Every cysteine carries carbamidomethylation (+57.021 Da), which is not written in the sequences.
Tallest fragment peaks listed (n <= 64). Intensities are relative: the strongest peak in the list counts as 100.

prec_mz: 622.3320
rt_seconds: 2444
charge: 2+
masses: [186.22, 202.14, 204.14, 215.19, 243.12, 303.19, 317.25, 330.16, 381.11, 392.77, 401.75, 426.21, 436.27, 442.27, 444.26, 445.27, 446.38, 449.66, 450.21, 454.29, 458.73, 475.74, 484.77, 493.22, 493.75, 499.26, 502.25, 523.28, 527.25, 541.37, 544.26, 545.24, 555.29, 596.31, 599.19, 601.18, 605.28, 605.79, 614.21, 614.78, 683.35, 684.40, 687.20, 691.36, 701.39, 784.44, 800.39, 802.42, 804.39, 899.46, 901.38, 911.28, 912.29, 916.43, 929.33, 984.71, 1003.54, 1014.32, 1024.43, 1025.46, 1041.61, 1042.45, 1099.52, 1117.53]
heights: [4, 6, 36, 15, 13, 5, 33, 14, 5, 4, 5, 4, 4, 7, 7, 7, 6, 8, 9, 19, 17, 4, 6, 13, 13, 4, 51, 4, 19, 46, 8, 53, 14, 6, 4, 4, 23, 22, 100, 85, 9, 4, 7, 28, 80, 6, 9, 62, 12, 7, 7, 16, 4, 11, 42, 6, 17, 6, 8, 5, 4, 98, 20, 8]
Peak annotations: y2 at 204.14, y8 at 802.42, y8^2+ at 401.75, y9 at 899.46, y9^2+ at 450.21, y10^2+ at 493.75, y11^2+ at 544.26, b4 at 442.27, y2-H2O at 186.22, y3-H2O at 243.12, y8-H2O at 784.44, a3 at 317.25, precursor-NH3^2+ at 614.21
Peptide: RTSPELDALGGK - 98%
Mods: none
Molecular formula: C52H90N16O19
Precursor error: -5.9 ppm
Matched intensity: 26%
Bond coverage: 5 of 11
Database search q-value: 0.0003
Protein: Protochlorophyllide reductase (AB1Y20_007409, A0AB34IXR2)
Taxon: Prymnesium parvum
Observed mass: 1242.649 Da
Order not shown by the fragments: E5-G10, G11-K12

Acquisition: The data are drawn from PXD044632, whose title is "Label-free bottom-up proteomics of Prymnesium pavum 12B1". The analysed material came from Prymnesium parvum. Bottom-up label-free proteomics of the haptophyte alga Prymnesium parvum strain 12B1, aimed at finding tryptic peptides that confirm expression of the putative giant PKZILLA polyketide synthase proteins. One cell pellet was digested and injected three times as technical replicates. Experimental condition: strain: 12B1; material: lyophilized cell pellet; extract: tryptic peptides (urea/SDS lysate). Enzyme used for proteolysis: trypsin. MS2 spectra: CID, acquired on Orbitrap Fusion. Low-resolution MS/MS; allow 0.5 m/z on fragment masses.